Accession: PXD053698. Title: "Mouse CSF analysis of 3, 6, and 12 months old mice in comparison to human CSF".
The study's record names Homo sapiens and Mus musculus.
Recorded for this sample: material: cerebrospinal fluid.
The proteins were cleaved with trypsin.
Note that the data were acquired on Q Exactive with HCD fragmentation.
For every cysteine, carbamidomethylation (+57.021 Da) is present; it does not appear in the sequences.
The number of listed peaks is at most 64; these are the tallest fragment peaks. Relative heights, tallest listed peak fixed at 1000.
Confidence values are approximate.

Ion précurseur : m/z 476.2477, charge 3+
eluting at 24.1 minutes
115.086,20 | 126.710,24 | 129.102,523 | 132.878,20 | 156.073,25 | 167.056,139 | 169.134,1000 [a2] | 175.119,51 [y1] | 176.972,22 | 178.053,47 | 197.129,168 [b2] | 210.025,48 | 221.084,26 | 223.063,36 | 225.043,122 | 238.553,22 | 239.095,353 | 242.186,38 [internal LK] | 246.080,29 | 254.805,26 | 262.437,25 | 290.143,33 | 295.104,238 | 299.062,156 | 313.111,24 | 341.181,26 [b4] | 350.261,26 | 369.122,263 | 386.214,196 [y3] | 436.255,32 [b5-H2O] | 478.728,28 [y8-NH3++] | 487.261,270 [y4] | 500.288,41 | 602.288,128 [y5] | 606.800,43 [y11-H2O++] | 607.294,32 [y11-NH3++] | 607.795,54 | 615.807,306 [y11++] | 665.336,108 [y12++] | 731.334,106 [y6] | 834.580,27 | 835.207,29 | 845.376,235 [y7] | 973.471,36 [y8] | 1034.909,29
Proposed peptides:
1) PVGSLKNEDTPNR (prob. 0.99)
Mods: none; Molecular formula: C59H99N19O22; Error: +0.0 ppm; Backbone bonds with an ion: 10 of 12; Precursor neutral mass: 1425.721 Da